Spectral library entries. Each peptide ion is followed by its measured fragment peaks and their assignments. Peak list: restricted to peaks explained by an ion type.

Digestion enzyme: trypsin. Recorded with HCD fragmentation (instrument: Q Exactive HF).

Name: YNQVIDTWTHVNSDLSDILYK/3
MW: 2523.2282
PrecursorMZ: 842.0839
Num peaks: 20
129.102 440 y1-H2O
130.086 134 y1-NH3
136.076 999 imm. Y
147.113 276 y1
159.092 206 imm. W
250.120 40 a2
261.089 89 b2-NH3
278.114 203 b2
310.176 191 y2
389.143 73 b3-NH3
406.173 163 b3
423.261 76 y3
505.242 50 b4
536.350 60 y4
738.410 40 y6
1053.549 59 y9
1167.591 160 y10
1266.660 89 y11
1403.718 65 y12
1504.757 49 y13
Conf.: very high